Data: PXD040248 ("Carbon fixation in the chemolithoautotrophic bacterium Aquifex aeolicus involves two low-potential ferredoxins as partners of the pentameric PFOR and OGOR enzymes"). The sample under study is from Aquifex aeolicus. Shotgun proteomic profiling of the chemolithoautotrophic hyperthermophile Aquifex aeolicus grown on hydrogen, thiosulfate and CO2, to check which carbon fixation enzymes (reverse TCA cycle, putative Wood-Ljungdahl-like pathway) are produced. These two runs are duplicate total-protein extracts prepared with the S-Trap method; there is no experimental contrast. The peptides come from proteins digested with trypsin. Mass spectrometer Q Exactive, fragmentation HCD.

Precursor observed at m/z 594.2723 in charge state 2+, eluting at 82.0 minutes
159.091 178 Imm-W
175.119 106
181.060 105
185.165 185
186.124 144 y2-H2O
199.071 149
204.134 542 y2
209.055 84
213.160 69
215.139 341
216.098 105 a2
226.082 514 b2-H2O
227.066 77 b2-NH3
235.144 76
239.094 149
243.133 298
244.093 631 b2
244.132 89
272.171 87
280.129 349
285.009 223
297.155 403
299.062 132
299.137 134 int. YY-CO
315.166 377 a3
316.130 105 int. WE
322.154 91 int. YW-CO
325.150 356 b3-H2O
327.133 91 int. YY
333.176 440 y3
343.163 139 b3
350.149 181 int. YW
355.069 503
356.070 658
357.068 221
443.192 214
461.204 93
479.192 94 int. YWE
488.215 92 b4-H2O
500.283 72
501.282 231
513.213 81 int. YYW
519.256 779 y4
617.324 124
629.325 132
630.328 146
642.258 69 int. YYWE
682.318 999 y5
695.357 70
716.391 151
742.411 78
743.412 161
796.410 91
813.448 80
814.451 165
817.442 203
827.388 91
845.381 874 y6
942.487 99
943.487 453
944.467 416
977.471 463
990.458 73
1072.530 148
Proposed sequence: ENVYYWEGK
Confidence: very high, 99%
Modified residues: none; Bond coverage: 6 of 8; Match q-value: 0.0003; Source protein: Isocitrate dehydrogenase [NADP] (icd, O67480); Species: Aquifex aeolicus; Termini: one end was not made by the enzyme; Order taken from the database: E1-N2, G8-K9